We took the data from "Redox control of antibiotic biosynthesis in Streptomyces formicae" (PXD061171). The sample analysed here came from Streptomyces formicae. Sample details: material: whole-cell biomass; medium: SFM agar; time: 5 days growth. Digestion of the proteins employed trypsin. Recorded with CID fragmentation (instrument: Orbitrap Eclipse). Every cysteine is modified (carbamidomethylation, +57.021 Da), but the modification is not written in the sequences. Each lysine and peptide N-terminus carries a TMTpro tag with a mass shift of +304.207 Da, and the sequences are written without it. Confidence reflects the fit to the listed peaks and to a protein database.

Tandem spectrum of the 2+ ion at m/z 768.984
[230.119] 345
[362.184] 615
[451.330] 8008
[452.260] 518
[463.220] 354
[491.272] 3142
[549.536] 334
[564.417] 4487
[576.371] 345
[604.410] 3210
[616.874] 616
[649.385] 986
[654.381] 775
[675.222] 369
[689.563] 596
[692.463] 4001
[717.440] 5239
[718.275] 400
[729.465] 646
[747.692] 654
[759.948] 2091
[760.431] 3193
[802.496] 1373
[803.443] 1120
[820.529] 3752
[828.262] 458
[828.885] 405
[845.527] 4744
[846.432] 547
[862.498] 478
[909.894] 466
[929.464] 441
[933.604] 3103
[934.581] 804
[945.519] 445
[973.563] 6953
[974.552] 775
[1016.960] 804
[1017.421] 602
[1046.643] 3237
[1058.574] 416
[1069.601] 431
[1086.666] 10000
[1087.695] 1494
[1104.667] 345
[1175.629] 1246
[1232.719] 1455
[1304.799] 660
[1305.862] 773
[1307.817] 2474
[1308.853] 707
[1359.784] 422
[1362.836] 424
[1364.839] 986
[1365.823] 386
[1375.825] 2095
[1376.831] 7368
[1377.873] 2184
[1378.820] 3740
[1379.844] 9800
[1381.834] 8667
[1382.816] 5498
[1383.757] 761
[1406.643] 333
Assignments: y1 +K 451.330 | y2 +I 564.417 | y3 +Q 692.463 | y4 +Q 820.529 | y5 +L 933.604 | b2 +GE 491.272 | b4 +LL 717.440 | b5 +Q 845.527 | b6 +Q 973.563 | b7 +I 1086.666 | b7-NH3 1069.601 | a3 576.371 | b6 M+1 974.552
ID: GELLQQIK
Assignment confidence: 99%
PTMs: only the fixed ones
Elemental formula: C57[13C]14H123N13[15N]4O19
Calculated monoisotopic mass: 1535.9532 Da
Matched intensity: 41%
Bonds covered: 6 of 7
Species: Streptomyces formicae
Precursor neutral mass: 1535.953 Da
Order not shown by the fragments: G1-E2